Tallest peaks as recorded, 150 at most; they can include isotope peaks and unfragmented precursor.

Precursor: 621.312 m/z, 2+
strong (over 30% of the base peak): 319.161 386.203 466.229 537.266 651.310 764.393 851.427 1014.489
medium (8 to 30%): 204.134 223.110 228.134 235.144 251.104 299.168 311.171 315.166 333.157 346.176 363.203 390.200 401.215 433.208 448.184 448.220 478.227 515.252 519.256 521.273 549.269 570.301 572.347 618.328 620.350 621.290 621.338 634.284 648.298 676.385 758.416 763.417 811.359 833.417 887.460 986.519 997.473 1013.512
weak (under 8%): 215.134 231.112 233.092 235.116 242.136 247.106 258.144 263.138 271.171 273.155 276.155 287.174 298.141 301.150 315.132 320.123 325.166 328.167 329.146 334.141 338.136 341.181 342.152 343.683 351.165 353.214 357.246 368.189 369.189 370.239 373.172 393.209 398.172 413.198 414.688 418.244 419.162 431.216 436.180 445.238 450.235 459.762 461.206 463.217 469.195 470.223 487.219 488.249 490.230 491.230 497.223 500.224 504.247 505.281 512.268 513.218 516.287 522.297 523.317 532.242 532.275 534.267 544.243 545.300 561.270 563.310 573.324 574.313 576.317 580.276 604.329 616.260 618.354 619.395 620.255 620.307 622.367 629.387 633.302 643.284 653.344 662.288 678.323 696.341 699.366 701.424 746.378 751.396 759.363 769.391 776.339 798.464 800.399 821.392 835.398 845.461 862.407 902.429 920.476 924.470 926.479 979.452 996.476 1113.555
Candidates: {"GAVYSLNAFN[Deamidated]GK": 0.98}
Formula: C56H84N14O18
Theoretical neutral mass: 1240.6088 Da
Explained intensity: 49%
Bonds covered: 9 of 11
Order taken from the database: G1-A2, G11-K12
What each peak is:
y2+ 204.134
b3+ 228.134
internal-YS-H2O 233.092
internal-VY-CO 235.144
internal-YS 251.104
internal-VY 263.138
y3-H2O+ 301.150
internal-SLN 315.166
y3+ 319.161
internal-FN[Deamidated]G 320.123
internal-NAF 333.157
internal-AFN[Deamidated] 334.141
internal-SLNA 386.203
internal-NAFN[Deamidated] 448.184
y4-H2O+ 448.220
a5+ 450.235
y4+ 466.229
b5+ 478.227
y5+ 537.266
y6-NH3+ 634.284
y6+ 651.310
b8-NH3+ 759.363
y7+ 764.393
y8-H2O+ 833.417
y8+ 851.427
y9-H2O+ 996.476
y9+ 1014.489
y10+ 1113.555

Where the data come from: Source species: Arabidopsis thaliana. Conditions of this sample: extract: IgG bead affinity purification, in-gel tryptic digest. Proteolysis: trypsin. The peptides were measured on maXis.